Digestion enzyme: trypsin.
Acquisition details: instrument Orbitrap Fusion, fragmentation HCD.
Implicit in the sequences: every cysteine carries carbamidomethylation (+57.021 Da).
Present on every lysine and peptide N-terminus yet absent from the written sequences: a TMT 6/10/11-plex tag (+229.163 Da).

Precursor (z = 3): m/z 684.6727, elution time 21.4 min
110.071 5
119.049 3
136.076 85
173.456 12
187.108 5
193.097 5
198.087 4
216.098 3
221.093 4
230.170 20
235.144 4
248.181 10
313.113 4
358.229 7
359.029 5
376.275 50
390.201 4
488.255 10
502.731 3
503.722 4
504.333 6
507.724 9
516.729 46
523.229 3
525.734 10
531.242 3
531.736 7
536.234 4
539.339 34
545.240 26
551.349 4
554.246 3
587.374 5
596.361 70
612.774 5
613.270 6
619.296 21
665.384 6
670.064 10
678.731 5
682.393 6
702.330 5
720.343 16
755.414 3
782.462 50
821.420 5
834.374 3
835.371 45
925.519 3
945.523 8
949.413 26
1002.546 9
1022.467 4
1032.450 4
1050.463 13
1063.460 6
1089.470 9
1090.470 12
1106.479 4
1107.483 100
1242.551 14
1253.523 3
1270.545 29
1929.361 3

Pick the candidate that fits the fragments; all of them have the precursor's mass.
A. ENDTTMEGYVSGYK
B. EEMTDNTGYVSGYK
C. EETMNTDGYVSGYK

Answer: B
Count the b and y ions that match: 9 for A, 14 for B and 12 for C.

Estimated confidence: confident, 99%
Assignments: 136.08 (imm. Y), 187.11 (internal-VS), 193.10 (internal-GY-28), 198.09 (internal-NT-18), 216.10 (internal-NT), 221.09 (internal-GY), 230.17 (intact tag), 376.28 (y1), 488.26 (b2), 539.34 (y2), 596.36 (y3), 619.30 (b3), 665.38 (y4-18), 702.33 (b4-18), 720.34 (b4), 782.46 (y5), 835.37 (b5), 945.52 (y6), 949.41 (b6), 1002.55 (y7), 1022.47 (a7), 1032.45 (b7-18), 1050.46 (b7), 1089.47 (b8-18), 1090.47 (b8-18 isotope), 1107.48 (b8), 1242.55 (a9), 1253.52 (b9-17), 1270.55 (b9)